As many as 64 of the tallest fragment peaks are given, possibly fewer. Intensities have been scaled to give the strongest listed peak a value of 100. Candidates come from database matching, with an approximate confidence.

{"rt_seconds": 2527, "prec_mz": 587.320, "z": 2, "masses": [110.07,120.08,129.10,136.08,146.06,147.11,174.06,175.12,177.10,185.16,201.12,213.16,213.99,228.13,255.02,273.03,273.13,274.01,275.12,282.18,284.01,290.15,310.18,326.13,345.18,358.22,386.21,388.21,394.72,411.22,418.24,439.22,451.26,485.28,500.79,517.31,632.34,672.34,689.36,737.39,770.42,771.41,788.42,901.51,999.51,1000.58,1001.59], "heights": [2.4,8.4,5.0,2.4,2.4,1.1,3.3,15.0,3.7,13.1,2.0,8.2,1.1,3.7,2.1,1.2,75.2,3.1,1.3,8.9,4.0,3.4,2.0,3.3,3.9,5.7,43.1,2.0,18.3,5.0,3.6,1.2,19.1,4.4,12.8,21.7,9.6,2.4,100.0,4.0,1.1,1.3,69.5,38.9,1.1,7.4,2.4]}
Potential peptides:
- [+42.0106]-MVLVGDVKDR - firm
Modifications: acetylation on the N-terminus | Formula: C50H88N14O16S | Calculated mass: 1172.6223 Da | Bond coverage: 9 of 9
Explained peaks: 146.06 a1+ | 174.06 b1+ | 175.12 y1+ | 185.16 internal VL-CO | 213.16 internal VL | 273.13 b2+ | 290.15 y2+ | 345.18 y6++ | 358.22 a3+ | 386.21 b3+ | 394.72 y7++ | 418.24 y3+ | 451.26 y8++ | 485.28 b4+ | 500.79 y9++ | 517.31 y4+ | 632.34 y5+ | 672.34 y6-NH3+ | 689.36 y6+ | 770.42 y7-H2O+ | 788.42 y7+ | 901.51 y8+ | 999.51 b9+ | 1000.58 y9+

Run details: The sample was prepared from Homo sapiens. enzyme=trypsin. Fragmentation technique: HCD.